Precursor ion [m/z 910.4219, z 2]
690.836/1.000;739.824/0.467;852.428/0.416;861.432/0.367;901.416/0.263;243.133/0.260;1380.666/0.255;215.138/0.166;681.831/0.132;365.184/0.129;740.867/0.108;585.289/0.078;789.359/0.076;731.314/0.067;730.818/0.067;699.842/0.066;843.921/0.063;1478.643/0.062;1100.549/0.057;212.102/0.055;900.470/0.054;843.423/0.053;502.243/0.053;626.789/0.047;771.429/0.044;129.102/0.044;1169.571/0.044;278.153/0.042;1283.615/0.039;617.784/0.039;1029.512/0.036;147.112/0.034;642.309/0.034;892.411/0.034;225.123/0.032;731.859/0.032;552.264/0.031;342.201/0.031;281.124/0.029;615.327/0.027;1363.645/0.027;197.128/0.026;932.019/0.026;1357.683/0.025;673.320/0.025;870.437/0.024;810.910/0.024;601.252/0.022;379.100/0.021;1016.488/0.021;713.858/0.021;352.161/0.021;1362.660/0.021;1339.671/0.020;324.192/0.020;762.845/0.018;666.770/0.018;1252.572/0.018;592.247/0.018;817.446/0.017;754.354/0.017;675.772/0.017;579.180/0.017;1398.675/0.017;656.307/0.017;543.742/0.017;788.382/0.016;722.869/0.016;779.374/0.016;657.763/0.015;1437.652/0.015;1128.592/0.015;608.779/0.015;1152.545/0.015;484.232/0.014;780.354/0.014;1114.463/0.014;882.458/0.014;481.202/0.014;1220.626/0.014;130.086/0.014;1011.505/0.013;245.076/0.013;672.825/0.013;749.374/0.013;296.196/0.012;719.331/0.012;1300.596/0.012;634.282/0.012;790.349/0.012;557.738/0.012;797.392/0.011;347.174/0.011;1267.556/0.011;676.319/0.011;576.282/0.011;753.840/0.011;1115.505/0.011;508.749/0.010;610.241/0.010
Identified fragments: y1 +K (147.112), y2 +M (278.153), y3 +S (365.184), y4 +H (502.243), y5 +L (615.327), y6 +R (771.429), y7 +E (900.470), y8 +E (1029.512), y9 +A (1100.549), y10 +S[Phospho] (1267.556), y10 2+ (634.282), y12 +PN (1478.643), y12 2+ (739.824), y13 2+ +V (789.359), b2 +EI (243.133), b3 +V (342.201), y1-H2O (129.102), y1-NH3 (130.086), y3-H2O (347.174), y4-H2O (484.232), y7-H2O (882.458), y8-H2O (1011.505), y10-H3PO4 (1169.571), y10-H3PO4 2+ (585.289), y11-H3PO4 (1283.615), y11-H3PO4 2+ (642.309), y12-H3PO4 (1380.666), y12-H3PO4 2+ (690.836), y12-H2O 2+ (730.818), y12-NH3 2+ (731.314), y13-H2O 2+ (780.354), b2-H2O (225.123), b3-H2O (324.192), b11-H3PO4 (1220.626), b11-H2O (1300.596), b12-H3PO4 (1357.683), b12-H2O (1437.652), b12-H2O 2+ (719.331), b13-H2O 2+ (762.845), b14-H3PO4 2+ (788.382), a2 (215.138), precursor-H3PO4 2+ (861.432), precursor-H2O 2+ (901.416), internal VP (197.128), internal PN (212.102), internal PNS[Phospho] (379.100), internal PNS[Phospho]AE (579.180)
Assignment: EIVPNS[Phospho]AEERLHSMK
Assignment confidence: secure, 99%
Other possibilities: none in contention
Modifications: phosphorylation on S6; Molecular formula: C73H123N22O28PS; Calculated monoisotopic mass: 1818.8335 Da; Error: -2.4 ppm; Intensity explained: 71%; Bonds covered: 12 of 14; Protein: Alpha-S1-casein (CSN1S1, P02662); Location: 125-139; Observed mass: 1818.829 Da; Cleavage: one end was not made by the enzyme

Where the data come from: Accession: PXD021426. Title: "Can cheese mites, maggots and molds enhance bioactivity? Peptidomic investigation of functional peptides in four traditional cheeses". Species in the dataset: Bos taurus and Ovis aries. Sample conditions: material: cheese; extract: water extract, Folch upper phase, C18 SPE peptides. Digestion enzyme: trypsin. Source instrument: Q Exactive.